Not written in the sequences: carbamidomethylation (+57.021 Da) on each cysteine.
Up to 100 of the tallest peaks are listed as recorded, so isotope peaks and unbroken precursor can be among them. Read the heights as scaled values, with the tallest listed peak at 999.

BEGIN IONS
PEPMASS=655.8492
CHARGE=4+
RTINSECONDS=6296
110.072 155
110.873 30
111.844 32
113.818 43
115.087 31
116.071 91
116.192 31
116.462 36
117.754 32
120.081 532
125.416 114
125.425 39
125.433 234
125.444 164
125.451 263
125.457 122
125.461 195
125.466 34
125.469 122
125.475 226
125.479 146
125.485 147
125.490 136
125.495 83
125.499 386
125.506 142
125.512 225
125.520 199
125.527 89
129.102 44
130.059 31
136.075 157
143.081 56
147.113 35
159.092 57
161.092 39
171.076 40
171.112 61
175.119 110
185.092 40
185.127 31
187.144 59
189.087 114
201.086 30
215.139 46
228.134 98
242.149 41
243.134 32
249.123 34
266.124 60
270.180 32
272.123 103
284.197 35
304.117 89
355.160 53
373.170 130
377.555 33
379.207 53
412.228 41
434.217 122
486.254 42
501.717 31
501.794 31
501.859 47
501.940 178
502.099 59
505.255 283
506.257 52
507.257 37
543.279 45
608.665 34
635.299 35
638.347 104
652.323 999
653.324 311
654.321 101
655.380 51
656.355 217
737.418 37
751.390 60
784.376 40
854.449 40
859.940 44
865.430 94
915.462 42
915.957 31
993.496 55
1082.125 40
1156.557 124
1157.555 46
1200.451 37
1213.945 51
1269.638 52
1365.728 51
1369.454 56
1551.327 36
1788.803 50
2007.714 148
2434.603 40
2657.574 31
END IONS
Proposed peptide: STTTIGLVQALGAHLYQNVFACVR at M+1 [very likely]
Molecular formula: C116H187N33O34S
Calculated mass: 2618.3639 Da
Bond coverage: 11 of 23
Protein match: C-1-tetrahydrofolate synthase, cytoplasmic (MTHFD1, P11586)
Organism: Homo sapiens
Observed mass: 2619.368 Da (M+1 peak)
Order not fixed by the main ion series: S1-T2, T3-Q9, A10-H14, C22-V23
Peaks accounted for:
110.072 → imm(H)
120.081 → imm(F)
136.075 → imm(Y)
161.092 → a2+
171.076 → b2-H2O+
175.119 → y1+
189.087 → b2+
242.149 → internal-ALG
266.124 → internal-GAH
270.180 → internal-GLV
272.123 → b3-H2O+
284.197 → internal-IGL
373.170 → b4-H2O+
379.207 → internal-LGAH
434.217 → y3+
486.254 → b5-H2O+
505.255 → y4+
506.257 → y4+ 13C
507.257 → y4+ 13C2
543.279 → b6-H2O+
635.299 → y5-NH3+
652.323 → y5+
653.324 → y5+ 13C
654.321 → y5+ 13C2
751.390 → y6+
859.940 → y15++
865.430 → y7+
915.462 → y16-NH3++
915.957 → y16-NH3++ 13C
993.496 → y8+
1156.557 → y9+
1157.555 → y9+ 13C
1269.638 → y10+

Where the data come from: The analysed material came from Homo sapiens. Sample conditions: material: Burkitt lymphoma cells; extract: whole proteome; method: Q Exactive LC-MS/MS. Proteins were digested with trypsin. Fragmentation: HCD.